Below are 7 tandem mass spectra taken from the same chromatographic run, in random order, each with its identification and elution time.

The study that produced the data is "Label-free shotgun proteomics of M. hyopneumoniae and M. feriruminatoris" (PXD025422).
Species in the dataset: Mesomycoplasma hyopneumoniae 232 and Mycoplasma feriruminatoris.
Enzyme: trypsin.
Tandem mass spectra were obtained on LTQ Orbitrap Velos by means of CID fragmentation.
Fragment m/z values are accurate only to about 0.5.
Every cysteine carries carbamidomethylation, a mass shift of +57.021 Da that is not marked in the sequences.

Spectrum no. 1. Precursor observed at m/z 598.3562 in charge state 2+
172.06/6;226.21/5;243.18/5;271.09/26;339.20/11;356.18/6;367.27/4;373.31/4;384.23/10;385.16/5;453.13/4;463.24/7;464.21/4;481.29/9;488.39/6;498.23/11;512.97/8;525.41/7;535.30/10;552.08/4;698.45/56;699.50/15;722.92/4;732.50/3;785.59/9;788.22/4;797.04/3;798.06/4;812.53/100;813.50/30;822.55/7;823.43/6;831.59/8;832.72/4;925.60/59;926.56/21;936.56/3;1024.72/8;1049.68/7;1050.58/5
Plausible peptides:
  GNVINPLDLLK: secure
Peak labels:
172.06/6 = b_2+;226.21/5 = unassigned;243.18/5 = unassigned;271.09/26 = b_3+;339.20/11 = unassigned;356.18/6 = unassigned;367.27/4 = b_4-NH3+;373.31/4 = y_3+;384.23/10 = b_4+;385.16/5 = unassigned;453.13/4 = unassigned;463.24/7 = y_8++;464.21/4 = unassigned;481.29/9 = b_5-NH3+;488.39/6 = y_4+;498.23/11 = b_5+;512.97/8 = y_9++;525.41/7 = unassigned;535.30/10 = unassigned;552.08/4 = unassigned;698.45/56 = y_6+;699.50/15 = y_6+ 13C;722.92/4 = unassigned;732.50/3 = unassigned;785.59/9 = unassigned;788.22/4 = unassigned;797.04/3 = unassigned;798.06/4 = unassigned;812.53/100 = y_7+;813.50/30 = y_7+ 13C;822.55/7 = unassigned;823.43/6 = b_8+;831.59/8 = unassigned;832.72/4 = unassigned;925.60/59 = y_8+;926.56/21 = y_8+ 13C;936.56/3 = b_9+;1024.72/8 = y_9+;1049.68/7 = b_10+;1050.58/5 = b_10+ 13C
RT: 96.4 min

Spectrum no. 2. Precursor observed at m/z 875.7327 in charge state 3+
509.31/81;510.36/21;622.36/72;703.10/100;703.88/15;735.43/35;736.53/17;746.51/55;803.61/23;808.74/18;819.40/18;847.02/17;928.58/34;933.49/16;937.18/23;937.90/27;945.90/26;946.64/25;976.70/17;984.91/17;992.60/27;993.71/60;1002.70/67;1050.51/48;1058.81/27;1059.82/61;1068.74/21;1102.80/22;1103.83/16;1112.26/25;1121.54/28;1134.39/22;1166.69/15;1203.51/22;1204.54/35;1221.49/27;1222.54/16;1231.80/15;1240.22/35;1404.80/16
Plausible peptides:
  NSSNSGGSQNSNSPWEQEIISQFK: secure
Peak labels:
509.31/81 = y_4+;510.36/21 = y_4+ 13C;622.36/72 = y_5+;703.10/100 = y_11++;703.88/15 = unassigned;735.43/35 = y_6+;736.53/17 = y_6+ 13C;746.51/55 = y_12++;803.61/23 = y_13++;808.74/18 = unassigned;819.40/18 = b_9+;847.02/17 = y_14++;928.58/34 = unassigned;933.49/16 = b_10+;937.18/23 = unassigned;937.90/27 = unassigned;945.90/26 = b_18++;946.64/25 = unassigned;976.70/17 = unassigned;984.91/17 = unassigned;992.60/27 = y_8+;993.71/60 = b_19-H2O++;1002.70/67 = b_19++;1050.51/48 = unassigned;1058.81/27 = unassigned;1059.82/61 = unassigned;1068.74/21 = y_19++;1102.80/22 = unassigned;1103.83/16 = unassigned;1112.26/25 = y_20++;1121.54/28 = y_9+;1134.39/22 = b_12+;1166.69/15 = b_22++;1203.51/22 = b_13-H2O+ or y_22-H2O++;1204.54/35 = unassigned;1221.49/27 = b_13+;1222.54/16 = b_13+ 13C;1231.80/15 = unassigned;1240.22/35 = b_23++;1404.80/16 = y_11+
RT: 93.3 min

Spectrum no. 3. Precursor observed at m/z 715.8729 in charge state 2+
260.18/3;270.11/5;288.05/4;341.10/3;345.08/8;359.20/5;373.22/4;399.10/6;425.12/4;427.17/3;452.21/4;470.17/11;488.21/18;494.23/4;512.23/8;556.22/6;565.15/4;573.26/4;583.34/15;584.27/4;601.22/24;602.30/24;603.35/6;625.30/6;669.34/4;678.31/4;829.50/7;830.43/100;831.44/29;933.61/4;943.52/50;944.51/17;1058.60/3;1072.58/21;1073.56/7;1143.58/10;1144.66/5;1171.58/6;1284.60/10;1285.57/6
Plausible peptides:
  ASEAEILDNDLLK: secure
Peak labels:
260.18/3 = unassigned;270.11/5 = b_3-H2O+;288.05/4 = b_3+;341.10/3 = b_4-H2O+;345.08/8 = unassigned;359.20/5 = unassigned;373.22/4 = y_3+;399.10/6 = unassigned;425.12/4 = unassigned;427.17/3 = unassigned;452.21/4 = unassigned;470.17/11 = b_5-H2O+;488.21/18 = b_5+ or y_4+;494.23/4 = unassigned;512.23/8 = unassigned;556.22/6 = unassigned;565.15/4 = unassigned;573.26/4 = a_6+;583.34/15 = b_6-H2O+;584.27/4 = unassigned;601.22/24 = b_6+;602.30/24 = y_5+;603.35/6 = y_5+ 13C;625.30/6 = unassigned;669.34/4 = unassigned;678.31/4 = unassigned;829.50/7 = b_8+;830.43/100 = y_7+;831.44/29 = y_7+ 13C;933.61/4 = unassigned;943.52/50 = y_8+;944.51/17 = y_8+ 13C;1058.60/3 = unassigned;1072.58/21 = y_9+;1073.56/7 = y_9+ 13C;1143.58/10 = y_10+;1144.66/5 = y_10+ 13C;1171.58/6 = b_11+;1284.60/10 = b_12+;1285.57/6 = b_12+ 13C
RT: 79.5 min

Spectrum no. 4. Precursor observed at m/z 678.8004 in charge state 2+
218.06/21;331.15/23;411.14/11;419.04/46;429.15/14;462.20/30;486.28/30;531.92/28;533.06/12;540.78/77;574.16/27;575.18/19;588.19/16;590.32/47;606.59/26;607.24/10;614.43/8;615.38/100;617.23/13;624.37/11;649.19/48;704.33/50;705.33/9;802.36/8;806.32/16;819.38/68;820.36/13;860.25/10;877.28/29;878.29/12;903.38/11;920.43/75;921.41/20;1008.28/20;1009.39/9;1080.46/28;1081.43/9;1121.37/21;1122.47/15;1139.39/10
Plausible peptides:
  EFCTDNGAMIAK: secure
Peak labels:
218.06/21 = y_2+;331.15/23 = y_3+;411.14/11 = unassigned;419.04/46 = b_3-H2O+;429.15/14 = unassigned;462.20/30 = y_4+;486.28/30 = unassigned;531.92/28 = unassigned;533.06/12 = unassigned;540.78/77 = y_10++;574.16/27 = unassigned;575.18/19 = unassigned;588.19/16 = unassigned;590.32/47 = y_6+;606.59/26 = unassigned;607.24/10 = unassigned;614.43/8 = y_11++;615.38/100 = unassigned;617.23/13 = unassigned;624.37/11 = unassigned;649.19/48 = unassigned;704.33/50 = y_7+;705.33/9 = y_7+ 13C;802.36/8 = y_8-NH3+;806.32/16 = b_7-H2O+;819.38/68 = y_8+;820.36/13 = y_8+ 13C;860.25/10 = unassigned;877.28/29 = b_8-H2O+;878.29/12 = unassigned;903.38/11 = y_9-NH3+;920.43/75 = y_9+;921.41/20 = y_9+ 13C;1008.28/20 = b_9-H2O+;1009.39/9 = b_9-H2O+ 13C;1080.46/28 = y_10+;1081.43/9 = y_10+ 13C;1121.37/21 = b_10-H2O+;1122.47/15 = b_10-H2O+ 13C;1139.39/10 = b_10+
RT: 49.7 min

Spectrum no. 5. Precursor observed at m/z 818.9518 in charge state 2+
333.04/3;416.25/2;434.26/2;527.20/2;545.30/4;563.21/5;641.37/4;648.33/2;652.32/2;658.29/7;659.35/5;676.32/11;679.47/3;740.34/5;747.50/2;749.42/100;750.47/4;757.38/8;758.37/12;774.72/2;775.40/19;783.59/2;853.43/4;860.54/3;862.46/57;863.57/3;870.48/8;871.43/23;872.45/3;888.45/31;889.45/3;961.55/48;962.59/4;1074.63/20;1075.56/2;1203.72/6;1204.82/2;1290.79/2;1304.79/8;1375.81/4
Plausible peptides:
  NFATEIVLPSAFSIK: secure
Peak labels:
333.04/3 = b_3+;416.25/2 = b_4-H2O+;434.26/2 = b_4+;527.20/2 = unassigned;545.30/4 = b_5-H2O+;563.21/5 = b_5+;641.37/4 = unassigned;648.33/2 = a_6+;652.32/2 = y_6+;658.29/7 = b_6-H2O+;659.35/5 = unassigned;676.32/11 = b_6+;679.47/3 = y_13-H2O++;740.34/5 = unassigned;747.50/2 = unassigned;749.42/100 = y_7+;750.47/4 = y_7+ 13C;757.38/8 = b_7-H2O+;758.37/12 = b_7-NH3+;774.72/2 = unassigned;775.40/19 = b_7+;783.59/2 = unassigned;853.43/4 = unassigned;860.54/3 = a_8+;862.46/57 = y_8+;863.57/3 = y_8+ 13C;870.48/8 = b_8-H2O+;871.43/23 = b_8-NH3+;872.45/3 = b_8-NH3+ 13C;888.45/31 = b_8+;889.45/3 = b_8+ 13C;961.55/48 = y_9+;962.59/4 = y_9+ 13C;1074.63/20 = y_10+;1075.56/2 = y_10+ 13C;1203.72/6 = y_11+;1204.82/2 = y_11+ 13C;1290.79/2 = b_12+;1304.79/8 = y_12+;1375.81/4 = y_13+
RT: 100.7 min

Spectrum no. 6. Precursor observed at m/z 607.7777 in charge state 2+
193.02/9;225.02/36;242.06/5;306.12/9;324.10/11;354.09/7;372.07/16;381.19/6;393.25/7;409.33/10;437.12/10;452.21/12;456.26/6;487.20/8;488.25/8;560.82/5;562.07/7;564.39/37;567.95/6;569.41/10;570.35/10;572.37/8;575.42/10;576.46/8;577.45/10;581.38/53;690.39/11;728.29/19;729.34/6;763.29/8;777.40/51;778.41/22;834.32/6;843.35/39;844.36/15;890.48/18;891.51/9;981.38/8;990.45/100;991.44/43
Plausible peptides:
  SHFDFEAFSK: secure
Peak labels:
193.02/9 = unassigned;225.02/36 = b_2+;242.06/5 = unassigned;306.12/9 = unassigned;324.10/11 = unassigned;354.09/7 = b_3-H2O+;372.07/16 = b_3+;381.19/6 = y_3+;393.25/7 = unassigned;409.33/10 = unassigned;437.12/10 = unassigned;452.21/12 = y_4+;456.26/6 = unassigned;487.20/8 = b_4+;488.25/8 = unassigned;560.82/5 = unassigned;562.07/7 = unassigned;564.39/37 = y_9++;567.95/6 = unassigned;569.41/10 = unassigned;570.35/10 = unassigned;572.37/8 = unassigned;575.42/10 = unassigned;576.46/8 = unassigned;577.45/10 = unassigned;581.38/53 = y_5+;690.39/11 = unassigned;728.29/19 = y_6+;729.34/6 = y_6+ 13C;763.29/8 = b_6+;777.40/51 = unassigned;778.41/22 = unassigned;834.32/6 = b_7+;843.35/39 = y_7+;844.36/15 = y_7+ 13C;890.48/18 = unassigned;891.51/9 = unassigned;981.38/8 = b_8+;990.45/100 = y_8+;991.44/43 = y_8+ 13C
RT: 67.7 min

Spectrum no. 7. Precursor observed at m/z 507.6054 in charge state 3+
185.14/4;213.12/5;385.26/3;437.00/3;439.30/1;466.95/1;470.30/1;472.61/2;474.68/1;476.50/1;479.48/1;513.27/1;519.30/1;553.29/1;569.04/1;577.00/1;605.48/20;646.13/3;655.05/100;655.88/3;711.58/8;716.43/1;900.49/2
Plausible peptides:
  VLVGDHQQMQPIR: secure
Peak labels:
185.14/4 = unassigned;213.12/5 = b_2+;385.26/3 = y_3+;437.00/3 = y_11+++;439.30/1 = unassigned;466.95/1 = unassigned;470.30/1 = unassigned;472.61/2 = unassigned;474.68/1 = unassigned;476.50/1 = unassigned;479.48/1 = unassigned;513.27/1 = unassigned;519.30/1 = unassigned;553.29/1 = unassigned;569.04/1 = unassigned;577.00/1 = unassigned;605.48/20 = y_10++;646.13/3 = unassigned;655.05/100 = y_11++;655.88/3 = unassigned;711.58/8 = y_12++;716.43/1 = unassigned;900.49/2 = y_7+
RT: 44.5 min